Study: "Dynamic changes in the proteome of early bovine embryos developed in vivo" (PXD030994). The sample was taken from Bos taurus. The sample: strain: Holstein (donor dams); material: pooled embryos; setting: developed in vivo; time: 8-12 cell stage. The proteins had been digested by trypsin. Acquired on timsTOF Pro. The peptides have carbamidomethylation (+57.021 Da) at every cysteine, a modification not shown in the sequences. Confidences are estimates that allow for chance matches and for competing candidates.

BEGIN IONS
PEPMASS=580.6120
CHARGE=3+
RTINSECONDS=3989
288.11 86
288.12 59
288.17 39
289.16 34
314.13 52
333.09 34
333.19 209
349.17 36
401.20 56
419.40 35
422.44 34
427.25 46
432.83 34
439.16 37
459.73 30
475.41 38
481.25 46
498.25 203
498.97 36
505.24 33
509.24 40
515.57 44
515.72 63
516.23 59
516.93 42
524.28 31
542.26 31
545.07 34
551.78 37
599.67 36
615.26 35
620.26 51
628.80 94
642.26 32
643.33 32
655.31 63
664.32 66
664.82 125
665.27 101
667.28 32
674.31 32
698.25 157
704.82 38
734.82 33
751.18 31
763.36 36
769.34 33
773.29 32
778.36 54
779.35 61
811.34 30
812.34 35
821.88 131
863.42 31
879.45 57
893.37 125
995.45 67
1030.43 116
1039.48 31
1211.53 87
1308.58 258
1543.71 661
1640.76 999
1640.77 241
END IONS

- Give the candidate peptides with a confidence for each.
  VPSEALIHDICGDWK
Confidence: 0.99
Also possible: -

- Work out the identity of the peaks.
  314.13 = internal-PSE | 333.19 = y2 | 427.25 = internal-EALI | 498.25 = internal-PSEAL | 505.24 = y4 | 515.72 = y8 2+ | 628.80 = y10 2+ | 655.31 = y11-H2O 2+ | 664.32 = y11 2+ | 665.27 = y5 | 763.36 = y13-H2O 2+ | 778.36 = y6 | 893.37 = y7 | 1030.43 = y8 | 1543.71 = y13 | 1640.77 = y14

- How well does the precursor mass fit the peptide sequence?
  The theoretical m/z is 580.6189, which gives an error of -11.9 ppm.

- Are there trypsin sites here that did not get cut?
  Count: 0.